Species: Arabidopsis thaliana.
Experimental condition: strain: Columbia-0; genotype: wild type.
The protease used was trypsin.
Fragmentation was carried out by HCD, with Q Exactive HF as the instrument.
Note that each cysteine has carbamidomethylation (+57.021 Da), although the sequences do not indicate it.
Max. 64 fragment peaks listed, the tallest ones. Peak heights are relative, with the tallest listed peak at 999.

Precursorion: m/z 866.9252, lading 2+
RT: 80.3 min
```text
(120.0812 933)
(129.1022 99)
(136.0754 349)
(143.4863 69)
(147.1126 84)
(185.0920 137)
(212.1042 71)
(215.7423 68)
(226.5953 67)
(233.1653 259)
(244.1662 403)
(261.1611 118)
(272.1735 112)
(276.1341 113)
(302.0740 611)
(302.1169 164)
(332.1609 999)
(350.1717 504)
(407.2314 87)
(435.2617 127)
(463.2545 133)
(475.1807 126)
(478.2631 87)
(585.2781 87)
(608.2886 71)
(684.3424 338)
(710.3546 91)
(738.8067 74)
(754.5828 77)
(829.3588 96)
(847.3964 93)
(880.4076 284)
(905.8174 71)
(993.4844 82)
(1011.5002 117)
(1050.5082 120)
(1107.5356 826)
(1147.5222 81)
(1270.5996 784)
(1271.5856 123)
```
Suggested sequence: TTFLYGGLGSEEAYPK
How sure: 99%
Chemical formula: C80H117N17O26
Mass error: +0.2 ppm
Explained intensity: 70%
Cleavages seen: 10 of 15
Precursor neutral mass: 1731.836 Da
Stretches of unproven order: T1-F3, G9-E12
Fragment matches: imm(F) 120.0812 | y1-H2O 129.1022 | imm(Y) 136.0754 | y1 147.1126 | b2-H2O 185.0920 | int. FL-CO 233.1653 | y2 244.1662 | int. FL 261.1611 | b3-H2O 332.1609 | b3 350.1717 | y3 407.2314 | a4 435.2617 | b4 463.2545 | y4 478.2631 | y8 880.4076 | y9 993.4844 | y10 1050.5082 | y11 1107.5356 | y12 1270.5996